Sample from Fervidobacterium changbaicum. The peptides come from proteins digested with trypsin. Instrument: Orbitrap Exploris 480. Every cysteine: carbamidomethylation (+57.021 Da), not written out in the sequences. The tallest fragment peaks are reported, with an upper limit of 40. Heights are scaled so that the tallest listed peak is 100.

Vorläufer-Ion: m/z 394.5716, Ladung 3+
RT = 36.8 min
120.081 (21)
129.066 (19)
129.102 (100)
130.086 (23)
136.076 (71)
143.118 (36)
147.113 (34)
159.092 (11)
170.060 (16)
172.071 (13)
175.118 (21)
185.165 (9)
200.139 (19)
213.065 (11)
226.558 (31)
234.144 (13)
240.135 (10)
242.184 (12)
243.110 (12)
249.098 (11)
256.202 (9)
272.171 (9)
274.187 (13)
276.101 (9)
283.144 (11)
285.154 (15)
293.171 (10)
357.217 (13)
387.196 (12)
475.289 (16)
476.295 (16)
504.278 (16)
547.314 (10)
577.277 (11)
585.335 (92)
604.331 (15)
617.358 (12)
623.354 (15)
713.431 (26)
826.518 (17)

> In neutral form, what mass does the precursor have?
Result 1180.693 Da; calc: (m/z − 1.00728) × 3.

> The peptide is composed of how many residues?
The peptide has 11 residues.

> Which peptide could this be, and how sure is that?
AGNILKPELAR
Assignment confidence: 99%

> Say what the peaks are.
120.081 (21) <?>
129.066 (19) <b2>
129.102 (100) <?>
130.086 (23) <?>
136.076 (71) <?>
143.118 (36) <?>
147.113 (34) <?>
159.092 (11) <?>
170.060 (16) <?>
172.071 (13) <?>
175.118 (21) <y1>
185.165 (9) <?>
200.139 (19) <?>
213.065 (11) <?>
226.558 (31) <?>
234.144 (13) <?>
240.135 (10) <?>
242.184 (12) <?>
243.110 (12) <b3>
249.098 (11) <?>
256.202 (9) <?>
272.171 (9) <?>
274.187 (13) <?>
276.101 (9) <?>
283.144 (11) <?>
285.154 (15) <GNI internal>
293.171 (10) <y5^2+>
357.217 (13) <y6^2+>
387.196 (12) <?>
475.289 (16) <?>
476.295 (16) <?>
504.278 (16) <?>
547.314 (10) <y10-17^2+>
577.277 (11) <?>
585.335 (92) <y5>
604.331 (15) <?>
617.358 (12) <?>
623.354 (15) <?>
713.431 (26) <y6>
826.518 (17) <y7>

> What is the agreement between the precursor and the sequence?
The m/z calculates to 394.5715, so the error is +0.1 ppm.

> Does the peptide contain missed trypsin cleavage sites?
There are none.

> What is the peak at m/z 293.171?
The m/z 293.171 peak is y5^2+, meaning the last 5 residues (PELAR), charge 2+.

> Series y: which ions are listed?
y1, y5, y6 and y7.